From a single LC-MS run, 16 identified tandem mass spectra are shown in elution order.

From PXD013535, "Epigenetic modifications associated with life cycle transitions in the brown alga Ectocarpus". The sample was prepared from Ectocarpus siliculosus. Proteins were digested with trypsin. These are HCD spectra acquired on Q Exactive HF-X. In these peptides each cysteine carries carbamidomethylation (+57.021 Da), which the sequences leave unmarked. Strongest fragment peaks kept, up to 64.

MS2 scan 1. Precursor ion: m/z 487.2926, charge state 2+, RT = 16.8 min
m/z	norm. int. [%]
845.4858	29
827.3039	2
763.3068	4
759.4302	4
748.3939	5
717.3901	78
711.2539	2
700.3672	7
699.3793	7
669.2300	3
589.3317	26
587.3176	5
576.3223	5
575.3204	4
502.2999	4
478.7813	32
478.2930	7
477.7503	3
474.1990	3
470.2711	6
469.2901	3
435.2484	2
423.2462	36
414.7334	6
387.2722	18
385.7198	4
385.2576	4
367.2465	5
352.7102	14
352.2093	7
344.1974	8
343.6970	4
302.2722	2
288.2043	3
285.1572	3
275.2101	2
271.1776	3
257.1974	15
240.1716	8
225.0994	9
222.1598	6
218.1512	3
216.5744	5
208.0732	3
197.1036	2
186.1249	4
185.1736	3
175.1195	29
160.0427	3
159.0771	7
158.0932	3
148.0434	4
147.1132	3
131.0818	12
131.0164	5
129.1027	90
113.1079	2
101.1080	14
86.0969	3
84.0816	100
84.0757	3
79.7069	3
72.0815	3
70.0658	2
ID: KKQSDVLR
Certainty: very strong
Fragment ions: y1+ = 175.1195, y2+ = 288.2043, y3+ = 387.2722, y4+ = 502.2999, y5+ = 589.3317, y6+ = 717.3901, y7+ = 845.4858, y7++ = 423.2462, b2+ = 257.1974, b3+ = 385.2576, b5+ = 587.3176, b6++ = 343.6970, y1-NH3+ = 158.0932, y2-NH3+ = 271.1776, y6-H2O+ = 699.3793, y6-NH3+ = 700.3672, y7-NH3++ = 414.7334, b2-NH3+ = 240.1716, b3-H2O+ = 367.2465, b5-H2O++ = 285.1572, a1+ = 101.1080, prec-H2O++ = 478.2930, prec-NH3++ = 478.7813, immonium V = 72.0815, immonium K-NH3 = 84.0816, immonium L/I = 86.0969

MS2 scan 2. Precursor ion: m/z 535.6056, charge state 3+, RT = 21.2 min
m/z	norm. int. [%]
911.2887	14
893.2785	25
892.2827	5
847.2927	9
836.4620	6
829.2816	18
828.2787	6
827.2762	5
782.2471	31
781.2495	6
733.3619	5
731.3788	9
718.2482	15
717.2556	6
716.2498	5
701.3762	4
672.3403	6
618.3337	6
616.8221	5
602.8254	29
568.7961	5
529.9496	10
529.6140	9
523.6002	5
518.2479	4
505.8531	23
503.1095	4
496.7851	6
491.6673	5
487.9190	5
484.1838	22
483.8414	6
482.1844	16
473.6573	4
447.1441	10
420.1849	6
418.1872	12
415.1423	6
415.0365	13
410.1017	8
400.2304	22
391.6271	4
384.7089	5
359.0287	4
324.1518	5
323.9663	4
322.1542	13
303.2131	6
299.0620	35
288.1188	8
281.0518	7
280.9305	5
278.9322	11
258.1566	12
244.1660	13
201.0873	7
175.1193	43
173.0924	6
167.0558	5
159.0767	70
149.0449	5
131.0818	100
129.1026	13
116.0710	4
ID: [+42.0106]-TTQNKEKDWEKR
Certainty: strong
Fragment ions: y1+ = 175.1193, y2+ = 303.2131, y4+ = 618.3337, y5+ = 733.3619, y9++ = 616.8221, y11++ = 731.3788, y11+++ = 487.9190, y10-NH3++ = 672.3403, a1+ = 116.0710

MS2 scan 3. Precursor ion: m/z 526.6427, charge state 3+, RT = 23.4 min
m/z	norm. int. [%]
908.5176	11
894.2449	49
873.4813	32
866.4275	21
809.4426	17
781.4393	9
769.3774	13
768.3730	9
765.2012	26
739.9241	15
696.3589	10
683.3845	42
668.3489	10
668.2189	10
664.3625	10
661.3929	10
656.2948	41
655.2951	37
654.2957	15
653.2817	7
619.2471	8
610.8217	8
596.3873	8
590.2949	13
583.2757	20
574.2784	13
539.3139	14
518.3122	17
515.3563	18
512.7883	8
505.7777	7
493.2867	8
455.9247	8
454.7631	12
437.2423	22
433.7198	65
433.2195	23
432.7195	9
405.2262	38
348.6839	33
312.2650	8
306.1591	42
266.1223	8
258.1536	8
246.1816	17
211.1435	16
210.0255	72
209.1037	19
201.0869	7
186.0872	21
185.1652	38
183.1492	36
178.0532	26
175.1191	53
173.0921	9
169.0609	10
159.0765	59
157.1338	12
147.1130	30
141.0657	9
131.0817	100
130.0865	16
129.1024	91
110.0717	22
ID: VLKQVHPDTGISKR
Certainty: strong
Fragment ions: y1+ = 175.1191, y6+ = 661.3929, y8+ = 873.4813, y8++ = 437.2423, y9++ = 505.7777, y12++ = 683.3845, y12+++ = 455.9247, y13++ = 739.9241, y11-NH3++ = 610.8217, a2+ = 185.1652, immonium H = 110.0717

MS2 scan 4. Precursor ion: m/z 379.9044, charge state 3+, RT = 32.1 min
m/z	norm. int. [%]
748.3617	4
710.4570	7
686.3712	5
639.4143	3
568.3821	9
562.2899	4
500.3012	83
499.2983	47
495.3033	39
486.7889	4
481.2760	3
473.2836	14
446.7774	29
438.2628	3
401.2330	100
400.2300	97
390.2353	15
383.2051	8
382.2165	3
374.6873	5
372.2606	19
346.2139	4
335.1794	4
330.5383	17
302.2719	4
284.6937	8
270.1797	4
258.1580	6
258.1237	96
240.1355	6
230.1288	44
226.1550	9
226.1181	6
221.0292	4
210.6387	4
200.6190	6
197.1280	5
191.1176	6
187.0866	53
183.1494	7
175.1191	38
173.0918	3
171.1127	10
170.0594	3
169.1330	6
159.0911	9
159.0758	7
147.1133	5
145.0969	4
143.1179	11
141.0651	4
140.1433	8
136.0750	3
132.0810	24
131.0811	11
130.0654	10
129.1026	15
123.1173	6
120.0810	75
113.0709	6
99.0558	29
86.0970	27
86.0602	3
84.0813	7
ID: GTGLVAAPVPKK
Certainty: strong
Fragment ions: y1+ = 147.1133, y3+ = 372.2606, y5+ = 568.3821, y5++ = 284.6937, y6+ = 639.4143, y7+ = 710.4570, b2+ = 159.0758, y1-H2O+ = 129.1026, b2-H2O+ = 141.0651, b6-H2O+ = 481.2760, a2+ = 131.0811, immonium K-NH3 = 84.0813, immonium L/I = 86.0970

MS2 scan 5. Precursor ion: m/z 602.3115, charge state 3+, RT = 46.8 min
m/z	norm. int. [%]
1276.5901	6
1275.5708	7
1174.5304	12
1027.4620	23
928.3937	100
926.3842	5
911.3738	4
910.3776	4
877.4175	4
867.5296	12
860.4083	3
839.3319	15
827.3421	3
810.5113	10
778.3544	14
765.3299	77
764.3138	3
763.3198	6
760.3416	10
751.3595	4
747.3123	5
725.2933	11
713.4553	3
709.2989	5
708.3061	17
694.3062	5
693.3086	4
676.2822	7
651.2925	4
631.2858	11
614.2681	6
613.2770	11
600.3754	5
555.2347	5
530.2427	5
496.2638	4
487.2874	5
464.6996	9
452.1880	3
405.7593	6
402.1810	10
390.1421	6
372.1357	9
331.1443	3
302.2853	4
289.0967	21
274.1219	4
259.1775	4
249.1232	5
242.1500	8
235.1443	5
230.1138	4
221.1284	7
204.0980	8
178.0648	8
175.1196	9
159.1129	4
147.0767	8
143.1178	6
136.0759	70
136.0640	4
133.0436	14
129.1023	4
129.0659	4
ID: HNEATGDNVGPLIVSGPK
Certainty: strong
Fragment ions: y5+ = 487.2874, y6+ = 600.3754, y7+ = 713.4553, y8+ = 810.5113, y8++ = 405.7593, y9+ = 867.5296, b4+ = 452.1880, b7+ = 725.2933, b8+ = 839.3319, y1-H2O+ = 129.1023, y5-H2O++ = 235.1443

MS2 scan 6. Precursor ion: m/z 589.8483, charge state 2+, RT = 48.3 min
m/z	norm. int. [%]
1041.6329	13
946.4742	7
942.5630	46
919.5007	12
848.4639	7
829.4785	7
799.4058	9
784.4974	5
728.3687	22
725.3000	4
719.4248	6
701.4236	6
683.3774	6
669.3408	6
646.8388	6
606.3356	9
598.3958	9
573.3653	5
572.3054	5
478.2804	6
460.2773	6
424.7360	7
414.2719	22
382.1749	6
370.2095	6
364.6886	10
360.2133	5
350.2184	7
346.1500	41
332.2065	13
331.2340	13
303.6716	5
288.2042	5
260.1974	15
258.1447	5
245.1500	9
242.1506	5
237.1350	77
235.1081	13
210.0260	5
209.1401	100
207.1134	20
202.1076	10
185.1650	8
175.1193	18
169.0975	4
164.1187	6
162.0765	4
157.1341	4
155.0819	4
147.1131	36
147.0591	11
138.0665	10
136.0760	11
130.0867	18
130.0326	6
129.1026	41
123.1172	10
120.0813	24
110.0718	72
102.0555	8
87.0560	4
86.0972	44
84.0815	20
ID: HVLQQLEALK
Certainty: very strong
Fragment ions: y1+ = 147.1131, y2+ = 260.1974, y3+ = 331.2340, y4+ = 460.2773, y5+ = 573.3653, y6+ = 701.4236, y7+ = 829.4785, y8+ = 942.5630, y9+ = 1041.6329, b2+ = 237.1350, b3+ = 350.2184, b4+ = 478.2804, b5+ = 606.3356, b5++ = 303.6716, b6+ = 719.4248, b6++ = 360.2133, b7+ = 848.4639, b7++ = 424.7360, b8+ = 919.5007, y1-H2O+ = 129.1026, y1-NH3+ = 130.0867, b3-H2O+ = 332.2065, a2+ = 209.1401, internal LQ = 242.1506, internal LQQ = 370.2095, immonium K-NH3 = 84.0815, immonium L/I = 86.0972, immonium E = 102.0555, immonium H = 110.0718
Further peaks fit a co-eluting peptide: SFFAPNENVR/2 at m/z 590.79, with y1+ = 175.1193, b2+ = 235.1081, b3+ = 382.1749, y6+ = 728.3687, y7+ = 799.4058, y8+ = 946.4742

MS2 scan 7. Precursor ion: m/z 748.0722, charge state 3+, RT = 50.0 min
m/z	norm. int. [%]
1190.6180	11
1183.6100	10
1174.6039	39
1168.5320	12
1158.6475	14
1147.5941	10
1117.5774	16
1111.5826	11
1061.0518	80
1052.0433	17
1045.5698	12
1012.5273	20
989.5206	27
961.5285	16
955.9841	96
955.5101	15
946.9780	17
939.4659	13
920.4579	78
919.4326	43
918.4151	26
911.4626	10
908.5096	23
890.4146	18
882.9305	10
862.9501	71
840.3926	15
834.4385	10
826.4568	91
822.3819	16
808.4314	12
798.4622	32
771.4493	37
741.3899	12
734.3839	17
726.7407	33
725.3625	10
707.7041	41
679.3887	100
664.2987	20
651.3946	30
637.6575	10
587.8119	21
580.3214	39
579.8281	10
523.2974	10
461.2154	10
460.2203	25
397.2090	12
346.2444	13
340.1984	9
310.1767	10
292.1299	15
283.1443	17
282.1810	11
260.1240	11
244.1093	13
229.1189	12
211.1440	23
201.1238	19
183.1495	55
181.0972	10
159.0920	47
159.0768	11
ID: RVLM[+15.9949]SAGLSKDLFEKYNVR
Certainty: strong
Fragment ions: y5+ = 679.3887, y5++ = 340.1984, y6+ = 808.4314, y9+ = 1183.6100, b11++ = 587.8119, b8-H2O+ = 826.4568, prec-CH4SO+++ = 726.7407
Further peaks fit a co-eluting peptide: RTPPAGVFYQGWSATPIANGSLGHDIHHPRGDAKK/5 at m/z 748.59, with y3+ = 346.2444, b5+ = 523.2974, b6+ = 580.3214, y7+ = 771.4493, y8+ = 908.5096, b9+ = 989.5206, y9+ = 1045.5698, b10+ = 1117.5774, y10+ = 1158.6475, b11+ = 1174.6039

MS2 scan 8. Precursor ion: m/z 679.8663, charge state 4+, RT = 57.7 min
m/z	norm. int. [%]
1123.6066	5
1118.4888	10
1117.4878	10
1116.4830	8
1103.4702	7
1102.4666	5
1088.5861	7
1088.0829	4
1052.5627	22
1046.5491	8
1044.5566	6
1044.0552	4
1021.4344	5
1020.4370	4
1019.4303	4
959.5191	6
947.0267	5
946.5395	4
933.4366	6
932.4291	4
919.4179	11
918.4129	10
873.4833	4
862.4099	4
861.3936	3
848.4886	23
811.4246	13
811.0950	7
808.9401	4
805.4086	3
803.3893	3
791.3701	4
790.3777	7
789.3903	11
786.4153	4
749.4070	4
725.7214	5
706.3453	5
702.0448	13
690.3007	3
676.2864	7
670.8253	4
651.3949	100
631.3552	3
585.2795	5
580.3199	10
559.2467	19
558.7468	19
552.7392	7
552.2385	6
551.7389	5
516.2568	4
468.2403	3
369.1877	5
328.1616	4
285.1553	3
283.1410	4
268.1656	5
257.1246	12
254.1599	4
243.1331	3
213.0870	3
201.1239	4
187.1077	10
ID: VSVGQAAPDFKLNNQNGKPVALSSFK
Certainty: strong
Fragment ions: y4+ = 468.2403, y8+ = 848.4886, y15++ = 808.9401, y17+++ = 631.3552, y19++ = 1052.5627, y19+++ = 702.0448, y20++ = 1088.0829, y20+++ = 725.7214, y21++ = 1123.6066, y21+++ = 749.4070, y23+++ = 811.0950, b2+ = 187.1077, y19-NH3++ = 1044.0552, b3-H2O+ = 268.1656, internal GQA = 257.1246, internal VGQ = 285.1553, internal GQAA = 328.1616, y23+++ M+1 = 811.4246, y19-NH3++ M+1 = 1044.5566, y20++ M+1 = 1088.5861

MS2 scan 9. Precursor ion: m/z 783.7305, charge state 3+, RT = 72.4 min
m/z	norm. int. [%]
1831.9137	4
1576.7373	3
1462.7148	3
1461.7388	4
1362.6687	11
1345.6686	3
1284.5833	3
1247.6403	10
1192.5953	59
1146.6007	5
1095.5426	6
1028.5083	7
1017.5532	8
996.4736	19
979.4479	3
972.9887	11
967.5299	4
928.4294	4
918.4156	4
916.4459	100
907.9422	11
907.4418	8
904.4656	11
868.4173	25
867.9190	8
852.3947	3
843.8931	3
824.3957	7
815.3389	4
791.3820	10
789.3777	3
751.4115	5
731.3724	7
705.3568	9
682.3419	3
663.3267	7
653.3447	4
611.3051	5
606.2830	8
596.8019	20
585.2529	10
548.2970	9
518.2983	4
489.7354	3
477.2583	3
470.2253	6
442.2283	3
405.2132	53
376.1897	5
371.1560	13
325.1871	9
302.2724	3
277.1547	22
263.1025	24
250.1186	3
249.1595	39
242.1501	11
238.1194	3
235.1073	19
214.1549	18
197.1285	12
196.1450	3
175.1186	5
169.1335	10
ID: YIQIPSADVDTELLQDACR[+14.0157]K
Certainty: strong
Other possibilities: YIQIPSADVDTELLQDACRK[+14.0157] (very weak)
The fragments leave the site open.
Fragment ions (top candidate): y3+ = 477.2583, y4+ = 548.2970, y5+ = 663.3267, y6+ = 791.3820, y7+ = 904.4656, y8+ = 1017.5532, y9+ = 1146.6007, y10+ = 1247.6403, y11+ = 1362.6687, y12+ = 1461.7388, y12++ = 731.3724, y15++ = 867.9190, y16++ = 916.4459, y17++ = 972.9887, b2+ = 277.1547, b3+ = 405.2132, b4+ = 518.2983, y16-H2O++ = 907.4418, y18-NH3++ = 1028.5083, a2+ = 249.1595, internal IQ-CO = 214.1549, internal IQ = 242.1501, internal PSAD = 371.1560, internal PSADV = 470.2253, internal PSADVD = 585.2529, y16-H2O++ M+1 = 907.9422
Further peaks fit a co-eluting peptide: DFIPVQYVTESNR/2 at m/z 784.39, with y1+ = 175.1186, b2+ = 263.1025, b3+ = 376.1897, y5+ = 606.2830, y6+ = 705.3568, y7+ = 868.4173, y8+ = 996.4736, y9+ = 1095.5426, b10+ = 1192.5953

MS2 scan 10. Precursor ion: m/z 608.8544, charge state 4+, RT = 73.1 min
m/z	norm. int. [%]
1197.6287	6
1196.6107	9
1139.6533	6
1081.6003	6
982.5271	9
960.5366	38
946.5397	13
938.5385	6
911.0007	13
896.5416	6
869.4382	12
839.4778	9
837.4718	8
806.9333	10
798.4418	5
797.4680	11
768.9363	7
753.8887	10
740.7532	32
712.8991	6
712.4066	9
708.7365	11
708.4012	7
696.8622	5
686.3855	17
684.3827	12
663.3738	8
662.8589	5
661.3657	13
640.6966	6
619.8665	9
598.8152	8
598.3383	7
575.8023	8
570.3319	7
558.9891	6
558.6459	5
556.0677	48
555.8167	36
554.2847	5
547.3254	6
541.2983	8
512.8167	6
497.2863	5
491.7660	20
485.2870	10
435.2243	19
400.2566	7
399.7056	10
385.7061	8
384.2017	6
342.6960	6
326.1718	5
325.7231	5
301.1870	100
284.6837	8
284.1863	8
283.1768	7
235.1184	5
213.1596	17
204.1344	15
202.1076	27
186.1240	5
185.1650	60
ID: VLPHRYPFALVDKVLHFVPGK
Certainty: very strong
Fragment ions: y2+ = 204.1344, y3+ = 301.1870, y4+ = 400.2566, y5+ = 547.3254, y6+ = 684.3827, y6++ = 342.6960, y7+ = 797.4680, y8+ = 896.5416, y9++ = 512.8167, y10+ = 1139.6533, y10++ = 570.3319, y11++ = 619.8665, y18+++ = 708.4012, y19+++ = 740.7532, y19++++ = 555.8167, b2+ = 213.1596, b9+ = 1081.6003, b9++ = 541.2983, b13++ = 768.9363, y2-H2O+ = 186.1240, y3-H2O+ = 283.1768, a2+ = 185.1650, internal HFV = 384.2017, internal VLHF = 497.2863, internal PHRY = 554.2847, y19++++ M+1 = 556.0677, y18+++ M+1 = 708.7365

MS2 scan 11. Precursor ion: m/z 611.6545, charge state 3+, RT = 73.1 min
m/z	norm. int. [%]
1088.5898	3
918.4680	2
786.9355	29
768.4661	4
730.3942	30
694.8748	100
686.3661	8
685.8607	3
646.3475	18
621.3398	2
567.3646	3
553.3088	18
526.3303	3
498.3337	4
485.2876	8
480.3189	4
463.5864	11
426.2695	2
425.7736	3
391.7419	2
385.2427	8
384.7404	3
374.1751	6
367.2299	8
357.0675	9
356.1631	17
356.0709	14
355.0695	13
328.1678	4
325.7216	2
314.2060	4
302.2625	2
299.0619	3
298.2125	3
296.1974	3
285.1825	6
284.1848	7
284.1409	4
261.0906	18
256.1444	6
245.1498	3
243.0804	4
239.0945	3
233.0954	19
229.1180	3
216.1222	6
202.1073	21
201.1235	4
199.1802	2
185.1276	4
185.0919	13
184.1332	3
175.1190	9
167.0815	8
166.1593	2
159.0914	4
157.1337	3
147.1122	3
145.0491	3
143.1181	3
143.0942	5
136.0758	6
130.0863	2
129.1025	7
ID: EMLAPWGLASRFPTTR
Certainty: strong
Fragment ions: y1+ = 175.1190, y5+ = 621.3398, y10++ = 553.3088, y11++ = 646.3475, y12++ = 694.8748, y13++ = 730.3942, y14++ = 786.9355, b2+ = 261.0906, b3+ = 374.1751, y10-NH3+ = 1088.5898, y12-NH3++ = 686.3661, b2-H2O+ = 243.0804, b3-H2O+ = 356.1631, a2+ = 233.0954, internal LA-CO = 157.1337, internal LA = 185.1276, internal PW-CO = 256.1444, internal PW = 284.1409, immonium W = 159.0914

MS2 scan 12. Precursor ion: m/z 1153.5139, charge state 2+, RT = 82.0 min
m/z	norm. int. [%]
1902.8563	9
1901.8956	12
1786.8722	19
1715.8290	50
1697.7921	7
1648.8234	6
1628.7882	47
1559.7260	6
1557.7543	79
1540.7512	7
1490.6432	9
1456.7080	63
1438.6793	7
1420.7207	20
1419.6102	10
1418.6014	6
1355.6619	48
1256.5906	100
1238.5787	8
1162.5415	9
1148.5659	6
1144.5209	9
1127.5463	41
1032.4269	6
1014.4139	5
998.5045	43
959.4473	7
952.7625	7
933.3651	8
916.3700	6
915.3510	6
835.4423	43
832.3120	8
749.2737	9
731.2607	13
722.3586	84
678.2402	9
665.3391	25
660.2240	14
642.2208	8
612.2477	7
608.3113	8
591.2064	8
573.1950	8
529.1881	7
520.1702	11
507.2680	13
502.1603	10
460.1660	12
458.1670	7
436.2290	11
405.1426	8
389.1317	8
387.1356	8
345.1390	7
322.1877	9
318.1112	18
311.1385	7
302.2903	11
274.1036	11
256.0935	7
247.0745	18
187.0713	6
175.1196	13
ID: MDASDASATTVEEYLGGTANFR
Certainty: very strong
Fragment ions: y1+ = 175.1196, y2+ = 322.1877, y3+ = 436.2290, y4+ = 507.2680, y5+ = 608.3113, y6+ = 665.3391, y7+ = 722.3586, y8+ = 835.4423, y9+ = 998.5045, y10+ = 1127.5463, y11+ = 1256.5906, y12+ = 1355.6619, y13+ = 1456.7080, y14+ = 1557.7543, y15+ = 1628.7882, y16+ = 1715.8290, y17+ = 1786.8722, y18+ = 1901.8956, b2+ = 247.0745, b3+ = 318.1112, b4+ = 405.1426, b5+ = 520.1702, b6+ = 591.2064, b7+ = 678.2402, b8+ = 749.2737, y11-H2O+ = 1238.5787, y13-H2O+ = 1438.6793, y16-H2O+ = 1697.7921, b4-H2O+ = 387.1356, b5-H2O+ = 502.1603, b6-H2O+ = 573.1950, b7-H2O+ = 660.2240, b8-H2O+ = 731.2607, b9-H2O+ = 832.3120, b10-H2O+ = 933.3651, b11-H2O+ = 1032.4269, prec-H2O++ = 1144.5209, internal DA = 187.0713, internal DAS-H2O = 256.0935, internal DAS = 274.1036, internal ASDA = 345.1390, internal DASD = 389.1317

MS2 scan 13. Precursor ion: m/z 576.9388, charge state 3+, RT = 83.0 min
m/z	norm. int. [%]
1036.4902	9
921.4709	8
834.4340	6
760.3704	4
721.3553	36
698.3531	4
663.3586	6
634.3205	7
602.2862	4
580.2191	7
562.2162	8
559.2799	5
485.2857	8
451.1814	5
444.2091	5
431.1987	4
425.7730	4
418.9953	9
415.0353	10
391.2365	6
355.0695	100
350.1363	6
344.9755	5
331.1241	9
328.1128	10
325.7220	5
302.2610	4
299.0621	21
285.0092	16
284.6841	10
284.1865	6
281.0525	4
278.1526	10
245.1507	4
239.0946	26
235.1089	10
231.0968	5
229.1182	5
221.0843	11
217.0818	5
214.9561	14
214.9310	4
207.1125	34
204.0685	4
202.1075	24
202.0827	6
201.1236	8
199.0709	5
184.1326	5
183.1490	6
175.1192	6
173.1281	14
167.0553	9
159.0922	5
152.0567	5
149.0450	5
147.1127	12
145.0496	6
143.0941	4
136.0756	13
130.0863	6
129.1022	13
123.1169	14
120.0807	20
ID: SFDTEIDSLSNEIMK
Certainty: very strong
Fragment ions: y1+ = 147.1127, y2+ = 278.1526, y3+ = 391.2365, y5+ = 634.3205, y6+ = 721.3553, y7+ = 834.4340, y8+ = 921.4709, y9+ = 1036.4902, b2+ = 235.1089, b3+ = 350.1363, b4+ = 451.1814, b5+ = 580.2191, y1-H2O+ = 129.1022, y1-NH3+ = 130.0863, b5-H2O+ = 562.2162, a2+ = 207.1125, internal SNE = 331.1241, internal LSNE = 444.2091, immonium F = 120.0807

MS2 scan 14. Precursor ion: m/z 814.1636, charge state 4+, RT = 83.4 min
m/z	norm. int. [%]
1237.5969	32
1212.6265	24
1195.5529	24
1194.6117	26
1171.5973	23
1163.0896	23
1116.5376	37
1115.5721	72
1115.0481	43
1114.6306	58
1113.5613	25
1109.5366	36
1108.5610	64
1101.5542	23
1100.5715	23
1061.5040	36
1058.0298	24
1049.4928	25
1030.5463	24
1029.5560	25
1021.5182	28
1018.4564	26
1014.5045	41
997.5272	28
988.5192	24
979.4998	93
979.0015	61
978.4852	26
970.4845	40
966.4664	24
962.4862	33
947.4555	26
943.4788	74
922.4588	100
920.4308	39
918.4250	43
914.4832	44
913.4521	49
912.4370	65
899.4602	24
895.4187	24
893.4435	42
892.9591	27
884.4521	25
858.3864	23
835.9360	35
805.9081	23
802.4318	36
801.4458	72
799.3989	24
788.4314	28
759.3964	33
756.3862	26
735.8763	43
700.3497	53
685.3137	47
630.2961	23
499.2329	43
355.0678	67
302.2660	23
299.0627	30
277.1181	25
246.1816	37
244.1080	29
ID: ACGPIWQVLNSAATNAENNNGLNKEDLIVK
Certainty: strong
Fragment ions: y2+ = 246.1816, y15++ = 835.9360, y16++ = 892.9591, y17++ = 943.4788, y18++ = 979.0015, y19++ = 1014.5045, y20++ = 1058.0298, y21++ = 1115.0481, y22++ = 1171.5973, b5+ = 499.2329, b6+ = 685.3137, b8+ = 912.4370, y16-NH3++ = 884.4521, y18-NH3++ = 970.4845, y22-NH3++ = 1163.0896, y23-NH3++ = 1212.6265, b8-NH3+ = 895.4187, y18++ M+1 = 979.4998

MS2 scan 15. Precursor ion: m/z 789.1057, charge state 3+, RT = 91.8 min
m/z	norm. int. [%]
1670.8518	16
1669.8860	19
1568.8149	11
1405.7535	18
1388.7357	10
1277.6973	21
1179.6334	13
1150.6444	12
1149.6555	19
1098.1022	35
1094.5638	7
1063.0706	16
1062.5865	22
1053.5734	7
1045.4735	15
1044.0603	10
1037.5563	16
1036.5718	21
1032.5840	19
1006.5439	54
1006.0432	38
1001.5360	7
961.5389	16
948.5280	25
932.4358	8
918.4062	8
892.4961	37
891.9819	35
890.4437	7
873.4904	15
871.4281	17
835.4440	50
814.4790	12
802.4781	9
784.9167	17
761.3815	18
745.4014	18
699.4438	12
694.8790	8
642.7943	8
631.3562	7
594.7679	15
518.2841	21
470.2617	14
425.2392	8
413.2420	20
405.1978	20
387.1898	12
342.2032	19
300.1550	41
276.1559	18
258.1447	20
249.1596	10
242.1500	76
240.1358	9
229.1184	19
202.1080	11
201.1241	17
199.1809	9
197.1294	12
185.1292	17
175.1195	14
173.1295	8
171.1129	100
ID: AVALDLLTYQQLYKNILEEK
Certainty: very strong
Fragment ions: y2+ = 276.1559, y3+ = 405.1978, y4+ = 518.2841, y5+ = 631.3562, y6+ = 745.4014, y7+ = 873.4904, y8+ = 1036.5718, y9+ = 1149.6555, y10+ = 1277.6973, y11+ = 1405.7535, y12+ = 1568.8149, y12++ = 784.9167, y13+ = 1669.8860, y13++ = 835.4440, y14++ = 891.9819, y15++ = 948.5280, y16++ = 1006.0432, y17++ = 1062.5865, y18++ = 1098.1022, b2+ = 171.1129, b3+ = 242.1500, b5+ = 470.2617, y2-H2O+ = 258.1447, y3-H2O+ = 387.1898, y11-NH3+ = 1388.7357, y11-NH3++ = 694.8790, y17-H2O++ = 1053.5734, internal AL = 185.1292, internal LD-CO = 201.1241, internal LD = 229.1184, internal ALD = 300.1550, internal LDL = 342.2032, internal ALDL = 413.2420, y16++ M+1 = 1006.5439

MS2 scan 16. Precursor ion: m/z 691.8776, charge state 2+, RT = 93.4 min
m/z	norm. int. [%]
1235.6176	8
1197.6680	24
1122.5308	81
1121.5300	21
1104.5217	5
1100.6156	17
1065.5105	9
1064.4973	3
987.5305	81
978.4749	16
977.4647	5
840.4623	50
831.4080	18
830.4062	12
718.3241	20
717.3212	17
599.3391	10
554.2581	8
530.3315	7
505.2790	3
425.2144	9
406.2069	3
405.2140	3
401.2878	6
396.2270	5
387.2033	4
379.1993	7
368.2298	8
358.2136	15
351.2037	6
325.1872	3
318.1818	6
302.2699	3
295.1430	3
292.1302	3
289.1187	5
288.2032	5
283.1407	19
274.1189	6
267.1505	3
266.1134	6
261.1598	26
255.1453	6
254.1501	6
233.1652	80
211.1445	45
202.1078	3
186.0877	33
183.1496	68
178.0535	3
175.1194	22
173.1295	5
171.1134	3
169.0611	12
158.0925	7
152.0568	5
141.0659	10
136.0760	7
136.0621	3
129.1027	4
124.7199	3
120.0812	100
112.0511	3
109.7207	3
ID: ANPLFFYELLR
Certainty: very strong
Fragment ions: y1+ = 175.1194, y2+ = 288.2032, y3+ = 401.2878, y4+ = 530.3315, y6+ = 840.4623, y7+ = 987.5305, y8+ = 1100.6156, y9+ = 1197.6680, y9++ = 599.3391, b2+ = 186.0877, b3+ = 283.1407, b4+ = 396.2270, b2-NH3+ = 169.0611, b3-NH3+ = 266.1134, b4-NH3+ = 379.1993, a2+ = 158.0925, a3+ = 255.1453, a4+ = 368.2298, internal PL-CO = 183.1496, internal PL = 211.1445, internal LF-CO = 233.1652, internal LF = 261.1598, internal FF-CO = 267.1505, internal FF = 295.1430, internal NPL = 325.1872, internal PLF = 358.2136, internal PLFF = 505.2790, immonium F = 120.0812, immonium Y = 136.0760